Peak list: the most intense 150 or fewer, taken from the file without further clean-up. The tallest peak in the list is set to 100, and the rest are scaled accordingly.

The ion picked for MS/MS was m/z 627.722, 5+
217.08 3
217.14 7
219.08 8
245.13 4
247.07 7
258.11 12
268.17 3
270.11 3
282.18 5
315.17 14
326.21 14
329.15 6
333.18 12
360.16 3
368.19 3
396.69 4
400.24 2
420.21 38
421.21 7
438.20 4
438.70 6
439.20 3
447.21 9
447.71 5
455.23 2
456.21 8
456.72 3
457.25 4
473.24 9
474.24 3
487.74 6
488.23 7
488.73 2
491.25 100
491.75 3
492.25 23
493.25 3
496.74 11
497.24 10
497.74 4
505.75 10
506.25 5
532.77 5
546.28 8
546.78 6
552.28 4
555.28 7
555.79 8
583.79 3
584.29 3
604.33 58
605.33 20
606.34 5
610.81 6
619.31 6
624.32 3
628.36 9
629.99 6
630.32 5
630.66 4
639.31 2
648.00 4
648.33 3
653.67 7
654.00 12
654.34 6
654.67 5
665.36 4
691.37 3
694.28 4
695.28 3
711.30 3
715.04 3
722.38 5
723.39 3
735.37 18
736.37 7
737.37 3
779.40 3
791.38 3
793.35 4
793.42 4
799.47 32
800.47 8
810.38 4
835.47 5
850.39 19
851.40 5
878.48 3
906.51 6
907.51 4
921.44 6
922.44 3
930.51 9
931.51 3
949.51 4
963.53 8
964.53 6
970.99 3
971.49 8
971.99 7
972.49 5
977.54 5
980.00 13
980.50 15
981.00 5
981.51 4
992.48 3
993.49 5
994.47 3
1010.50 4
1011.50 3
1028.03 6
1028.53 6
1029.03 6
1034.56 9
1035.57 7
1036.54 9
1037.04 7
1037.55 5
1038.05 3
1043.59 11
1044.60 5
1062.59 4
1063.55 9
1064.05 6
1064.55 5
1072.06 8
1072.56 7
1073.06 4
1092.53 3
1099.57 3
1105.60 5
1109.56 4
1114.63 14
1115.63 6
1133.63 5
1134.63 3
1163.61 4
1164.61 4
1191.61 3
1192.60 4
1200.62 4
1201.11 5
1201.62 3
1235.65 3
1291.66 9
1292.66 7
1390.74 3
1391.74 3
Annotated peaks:
* 217.08 = internal SE
* 217.14 = internal ML-CO
* 219.08 = internal DM-CO
* 245.13 = internal ML
* 247.07 = internal DM
* 258.11 = internal AAD
* 315.17 = y3-H2O
* 329.15 = internal AAAD
* 333.18 = y3
* 360.16 = internal DML
* 368.19 = y7 2+
* 396.69 = b7-H2O 2+
* 420.21 = y4
* 421.21 = y4 isotope
* 447.21 = b8-H2O 2+
* 447.71 = b8-H2O 2+ isotope
* 456.21 = b8 2+
* 456.72 = b8 2+ isotope
* 473.24 = y5-H2O
* 474.24 = y5-H2O isotope
* 487.74 = y10-H2O 2+
* 491.25 = y5
* 492.25 = y5 isotope
* 493.25 = y5 2nd isotope
* 496.74 = y10 2+
* 497.24 = y10 2+ isotope
* 497.74 = y10 2+ 2nd isotope
* 505.75 = b9 2+
* 506.25 = b9 2+ isotope
* 546.28 = b10-H2O 2+
* 555.28 = b10 2+
* 555.79 = b10 2+ isotope
* 583.79 = b11 2+
* 584.29 = b11 2+ isotope
* 604.33 = y6
* 605.33 = y6 isotope
* 606.34 = y6 2nd isotope
* 619.31 = b12 2+
* 624.32 = y13 2+
* 629.99 = b18 3+
* 630.32 = b18 3+ isotope
* 630.66 = b18 3+ 2nd isotope
* 639.31 = b13-NH3 2+
* 653.67 = b19 3+
* 654.00 = b19 3+ isotope
* 654.34 = b19 3+ 2nd isotope
* 654.67 = b19 3+ 3rd isotope
* 691.37 = b20 3+
* 694.28 = b6-NH3
* 695.28 = b6-NH3 isotope
* 711.30 = b6
* 715.04 = b21 3+
* 735.37 = y7
* 736.37 = y7 isotope
* 737.37 = y7 2nd isotope
* 793.35 = b7-NH3
* 810.38 = b7
* 921.44 = y9
* 922.44 = y9 isotope
* 970.99 = b19-H2O 2+
* 971.49 = b19-NH3 2+
* 971.99 = b19-NH3 2+ isotope
* 972.49 = b19-NH3 2+ 2nd isotope
* 980.00 = b19 2+
* 980.50 = b19 2+ isotope
* 981.00 = b19 2+ 2nd isotope
* 981.51 = b19 2+ 3rd isotope
* 992.48 = y10
* 1010.50 = b9
* 1011.50 = b9 isotope
* 1028.03 = b20-NH3 2+
* 1028.53 = b20-NH3 2+ isotope
* 1029.03 = b20-NH3 2+ 2nd isotope
* 1036.54 = b20 2+
* 1037.04 = b20 2+ isotope
* 1037.55 = b20 2+ 2nd isotope
* 1038.05 = b20 2+ 3rd isotope
* 1063.55 = b21-NH3 2+
* 1064.05 = b21-NH3 2+ isotope
* 1064.55 = b21-NH3 2+ 2nd isotope
* 1072.06 = b21 2+
* 1072.56 = b21 2+ isotope
* 1073.06 = b21 2+ 2nd isotope
* 1092.53 = b10-NH3
* 1109.56 = b10
* 1191.61 = b24-H2O 2+
* 1200.62 = b24 2+
* 1201.11 = b24 2+ isotope
* 1201.62 = b24 2+ 2nd isotope
Proposed peptides: {"QSDKDHVTVVGAGITLHEALAAADMLASEGK": "very high"}
Molecular formula: C133H220N38O47S
Calculated mass: 3133.5714 Da
Intensity explained: 68%
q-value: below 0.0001
Protein match: Transketolase (tktb, A0A8C4HB22)
Position in protein: 501-531
Measured neutral mass: 3133.574 Da

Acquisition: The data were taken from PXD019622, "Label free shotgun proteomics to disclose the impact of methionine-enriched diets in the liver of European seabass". The sample was obtained from Dicentrarchus labrax. Experimental condition: material: liver; time: 85 days of feeding. Enzyme used for proteolysis: trypsin. The measurements were made on Q Exactive.